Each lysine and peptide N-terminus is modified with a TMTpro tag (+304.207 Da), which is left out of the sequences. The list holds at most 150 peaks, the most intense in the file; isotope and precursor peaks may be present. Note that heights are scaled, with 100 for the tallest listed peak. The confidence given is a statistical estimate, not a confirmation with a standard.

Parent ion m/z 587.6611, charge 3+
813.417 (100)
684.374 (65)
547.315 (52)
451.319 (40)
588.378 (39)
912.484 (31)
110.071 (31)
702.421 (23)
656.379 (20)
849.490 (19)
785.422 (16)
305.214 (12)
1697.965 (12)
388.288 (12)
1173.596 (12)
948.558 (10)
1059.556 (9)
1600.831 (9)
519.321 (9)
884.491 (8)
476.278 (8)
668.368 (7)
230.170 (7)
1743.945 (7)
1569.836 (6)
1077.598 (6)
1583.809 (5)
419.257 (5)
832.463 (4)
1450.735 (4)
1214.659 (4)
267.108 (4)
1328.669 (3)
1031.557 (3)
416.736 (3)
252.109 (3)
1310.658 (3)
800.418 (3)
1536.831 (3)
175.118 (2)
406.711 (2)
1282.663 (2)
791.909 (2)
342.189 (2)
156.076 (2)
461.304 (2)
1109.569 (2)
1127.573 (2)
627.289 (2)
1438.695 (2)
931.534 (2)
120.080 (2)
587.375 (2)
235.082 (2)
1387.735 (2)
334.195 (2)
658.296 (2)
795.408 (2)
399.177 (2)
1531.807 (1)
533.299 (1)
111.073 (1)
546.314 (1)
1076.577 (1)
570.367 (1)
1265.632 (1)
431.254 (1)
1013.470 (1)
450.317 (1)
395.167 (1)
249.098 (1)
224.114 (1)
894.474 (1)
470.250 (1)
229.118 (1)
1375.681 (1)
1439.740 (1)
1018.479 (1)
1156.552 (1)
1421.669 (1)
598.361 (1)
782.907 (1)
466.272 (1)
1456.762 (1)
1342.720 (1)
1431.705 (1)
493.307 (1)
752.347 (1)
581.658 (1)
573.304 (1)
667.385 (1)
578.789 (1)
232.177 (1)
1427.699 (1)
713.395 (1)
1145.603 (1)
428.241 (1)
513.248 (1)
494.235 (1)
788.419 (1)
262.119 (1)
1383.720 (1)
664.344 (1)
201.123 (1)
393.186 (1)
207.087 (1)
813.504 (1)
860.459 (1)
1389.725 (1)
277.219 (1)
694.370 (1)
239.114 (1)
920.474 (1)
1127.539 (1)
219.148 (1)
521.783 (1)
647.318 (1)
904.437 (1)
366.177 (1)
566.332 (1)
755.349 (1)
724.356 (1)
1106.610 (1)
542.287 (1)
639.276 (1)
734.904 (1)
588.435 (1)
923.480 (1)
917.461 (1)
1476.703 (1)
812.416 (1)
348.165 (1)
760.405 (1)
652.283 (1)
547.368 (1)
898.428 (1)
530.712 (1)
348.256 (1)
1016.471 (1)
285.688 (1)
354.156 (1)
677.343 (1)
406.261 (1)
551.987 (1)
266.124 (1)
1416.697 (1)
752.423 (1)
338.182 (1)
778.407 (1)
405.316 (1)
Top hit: NGAHEVFNHK
How sure: 0.99
Other contenders: none in contention
Mods: only the fixed ones
Precursor mass error: -0.0 ppm
Share of listed intensity explained: 71%
Backbone bonds with an ion: 9 of 9
Precursor neutral mass: 1759.961 Da
Cleavage: one end was not made by the enzyme
Assigned peaks: 813.417 b5; 684.374 b4; 547.315 b3; 451.319 y1; 912.484 b6; 110.071 immonium H; 702.421 y3; 656.379 a4; 849.490 y4; 785.422 a5; 305.214 cleaved tag; 1173.596 b8; 948.558 y5; 1059.556 b7; 519.321 a3; 884.491 a6; 476.278 b2; 1077.598 y6; 419.257 b1; 832.463 y4-17; 1214.659 y7; 267.108 HE internal; 1031.557 a7; 416.736 y4-17^2; 252.109 NH internal; 1310.658 b9; 1282.663 a9; 931.534 y5-17; 120.080 immonium F; 795.408 b5-18; 399.177 FNH internal; 111.073 immonium H 13C; 570.367 y2-18; 395.167 GAHE internal; 249.098 HE-18 internal; 224.114 NH-28 internal; 894.474 b6-18; 229.118 EV internal; 466.272 y5-17^2; 1342.720 y9; 581.658 precursor-18^3; 578.789 b8-17^2; 1145.603 a8; 513.248 HEVF internal; 262.119 FN internal; 201.123 EV-28 internal; 239.114 HE-28 internal; 647.318 b9-17^2; 366.177 HEV internal; 348.165 HEV-18 internal; 266.124 GAH internal

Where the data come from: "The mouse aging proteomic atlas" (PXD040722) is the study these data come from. Taxon: Mus musculus. Conditions of this sample: strain: C57BL/6J; genotype: wild type; mixed in run: ages 6, 15, 24 and 30 months. Peptides were produced with trypsin as the protease. Spectra were acquired on Orbitrap Fusion Lumos.